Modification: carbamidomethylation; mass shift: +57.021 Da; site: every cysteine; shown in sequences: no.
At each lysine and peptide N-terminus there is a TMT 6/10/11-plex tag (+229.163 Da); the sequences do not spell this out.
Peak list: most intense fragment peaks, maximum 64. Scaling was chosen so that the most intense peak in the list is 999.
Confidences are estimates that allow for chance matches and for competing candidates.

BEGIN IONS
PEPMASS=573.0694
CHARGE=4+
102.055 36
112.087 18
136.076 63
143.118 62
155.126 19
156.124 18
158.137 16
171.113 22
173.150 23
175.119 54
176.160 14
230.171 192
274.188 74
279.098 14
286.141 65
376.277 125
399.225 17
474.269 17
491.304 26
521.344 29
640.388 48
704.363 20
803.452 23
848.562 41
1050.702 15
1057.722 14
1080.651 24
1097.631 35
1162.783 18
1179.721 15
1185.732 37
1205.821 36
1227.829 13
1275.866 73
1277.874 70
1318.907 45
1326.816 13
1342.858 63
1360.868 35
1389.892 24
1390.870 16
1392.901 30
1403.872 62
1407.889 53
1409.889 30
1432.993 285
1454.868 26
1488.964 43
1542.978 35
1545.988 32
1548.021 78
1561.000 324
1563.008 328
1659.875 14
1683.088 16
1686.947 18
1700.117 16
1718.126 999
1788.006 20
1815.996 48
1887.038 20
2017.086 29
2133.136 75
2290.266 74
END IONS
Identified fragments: y1 +R (175.12), y2 +V (274.19), y4 +AE (474.27), y6 +TE (704.36), b8 (1326.82), b9 +Q (1454.87), b11 +MT (1686.95), b12 +E (1816.00), b13 +A (1887.04), b6-NH3 (1097.63), a12 (1788.01), immonium E (102.06), immonium R-NH3 (112.09), intact tag (230.17)
Sequence: GCRPGKIVQMTEAEVR
P(correct): 90%
Competing matches: none
Explained intensity: 14%
Bond coverage: 8 of 15
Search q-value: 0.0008
From protein: Serine/threonine-protein phosphatase PP1-beta catalytic subunit (PPP1CB, P62140)
Residues: 20-35
Precursor neutral mass: 2288.248 Da
Residues whose order the peaks leave open: G1-V8

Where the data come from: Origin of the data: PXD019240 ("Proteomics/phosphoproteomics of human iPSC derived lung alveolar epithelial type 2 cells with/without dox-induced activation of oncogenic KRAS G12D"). Sample from Homo sapiens. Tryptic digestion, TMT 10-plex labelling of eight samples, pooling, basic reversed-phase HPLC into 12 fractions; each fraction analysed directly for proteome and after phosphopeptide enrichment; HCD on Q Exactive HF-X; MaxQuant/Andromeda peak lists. Recorded for this sample: strain: iPSC line with NKX2-1 GFP and SFTPC tdTomato reporters; material: iPSC-derived alveolar epithelial type 2 cells; genotype: doxycycline-inducible KRAS G12D in AAVS1; extract: whole proteome; tmt mix: doxycycline vs vehicle. Protein cleavage by trypsin. The experiment used Q Exactive HF-X as its mass spectrometer. Fragments with a clear isotope pattern were recalculated as singly charged ions.